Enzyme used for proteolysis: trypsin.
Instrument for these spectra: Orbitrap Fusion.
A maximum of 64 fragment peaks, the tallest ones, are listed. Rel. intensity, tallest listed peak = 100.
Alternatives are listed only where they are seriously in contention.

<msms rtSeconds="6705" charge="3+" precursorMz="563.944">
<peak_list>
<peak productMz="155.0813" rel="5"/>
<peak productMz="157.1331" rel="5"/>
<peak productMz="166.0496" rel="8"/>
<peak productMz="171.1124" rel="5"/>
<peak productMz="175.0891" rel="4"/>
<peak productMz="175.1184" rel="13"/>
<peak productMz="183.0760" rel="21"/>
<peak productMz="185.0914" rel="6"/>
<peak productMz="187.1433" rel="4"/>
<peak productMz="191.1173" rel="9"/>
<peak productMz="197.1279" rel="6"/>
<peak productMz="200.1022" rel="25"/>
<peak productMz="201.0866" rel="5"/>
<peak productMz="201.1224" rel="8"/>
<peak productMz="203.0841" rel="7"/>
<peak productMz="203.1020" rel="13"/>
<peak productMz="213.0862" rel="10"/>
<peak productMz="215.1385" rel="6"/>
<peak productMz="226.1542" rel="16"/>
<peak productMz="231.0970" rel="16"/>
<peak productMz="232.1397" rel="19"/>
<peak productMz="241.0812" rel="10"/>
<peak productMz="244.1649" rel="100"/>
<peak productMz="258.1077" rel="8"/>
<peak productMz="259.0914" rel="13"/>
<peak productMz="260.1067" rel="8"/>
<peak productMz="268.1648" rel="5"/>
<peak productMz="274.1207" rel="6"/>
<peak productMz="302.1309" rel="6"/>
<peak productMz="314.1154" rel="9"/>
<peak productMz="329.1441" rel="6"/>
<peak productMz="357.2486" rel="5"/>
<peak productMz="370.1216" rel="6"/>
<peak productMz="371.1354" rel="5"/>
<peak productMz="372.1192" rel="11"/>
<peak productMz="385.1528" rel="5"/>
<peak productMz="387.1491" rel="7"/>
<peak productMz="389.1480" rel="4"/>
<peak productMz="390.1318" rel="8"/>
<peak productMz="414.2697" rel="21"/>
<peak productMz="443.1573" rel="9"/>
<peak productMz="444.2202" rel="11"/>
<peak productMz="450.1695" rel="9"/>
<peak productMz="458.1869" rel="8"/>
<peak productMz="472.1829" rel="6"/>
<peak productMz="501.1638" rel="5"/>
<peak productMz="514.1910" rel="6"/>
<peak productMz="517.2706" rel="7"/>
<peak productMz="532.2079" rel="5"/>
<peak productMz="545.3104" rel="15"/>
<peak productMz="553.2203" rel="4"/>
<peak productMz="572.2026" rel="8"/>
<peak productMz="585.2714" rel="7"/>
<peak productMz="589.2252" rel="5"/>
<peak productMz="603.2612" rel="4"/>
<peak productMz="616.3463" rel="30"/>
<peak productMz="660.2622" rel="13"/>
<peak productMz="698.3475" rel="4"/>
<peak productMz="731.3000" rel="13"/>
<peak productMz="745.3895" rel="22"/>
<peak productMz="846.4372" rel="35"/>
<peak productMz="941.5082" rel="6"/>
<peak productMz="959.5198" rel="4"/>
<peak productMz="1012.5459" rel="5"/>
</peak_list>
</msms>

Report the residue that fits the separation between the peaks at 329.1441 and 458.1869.
Subtraction gives 129.0428, which matches the residue mass of glutamate (E) (129.0426).

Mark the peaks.
244.1649 is y2 +PK; 357.2486 is y3 +L; 414.2697 is y4 +G; 545.3104 is y5 +M; 616.3463 is y6 +A; 745.3895 is y7 +E; 846.4372 is y8 +T; 959.5198 is y9 +L; 200.1022 is b2 +AQ; 329.1441 is b3 +E; 458.1869 is b4 +E; 589.2252 is b5 +M; 660.2622 is b6 +A; 731.3000 is b7 +A; 226.1542 is y2-H2O; 941.5082 is y9-H2O; 1012.5459 is y10-H2O; 183.0760 is b2-NH3; 572.2026 is b5-NH3; 171.1124 is int(GL); 175.0891 is int(MA-CO); 187.1433 is int(LT-CO); 197.1279 is int(LT-H2O); 201.0866 is int(EA); 203.0841 is int(MA); 203.1020 is int(TE-CO); 213.0862 is int(TE-H2O); 215.1385 is int(LT); 231.0970 is int(TE); 241.0812 is int(EE-H2O); 258.1077 is int(QE); 259.0914 is int(EE); 260.1067 is int(AMG); 268.1648 is int(GLP); 274.1207 is int(MAA); 302.1309 is int(TEA); 372.1192 is int(EEM-H2O); 387.1491 is int(QEE); 389.1480 is int(EAMG); 390.1318 is int(EEM)

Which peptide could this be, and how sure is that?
{"AQEEMAALTEAMGLPK": "99%"}

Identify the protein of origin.
Nucleoid-associated protein SPO3570 (SPO3570, Q5LMJ3, Ruegeria pomeroyi), residues 93 to 108.

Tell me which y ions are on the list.
y2, y3, y4, y5, y6, y7, y8 and y9.

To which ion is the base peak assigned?
m/z 244.1649 corresponds to y2, i.e. the last 2 residues (PK), charge 1+.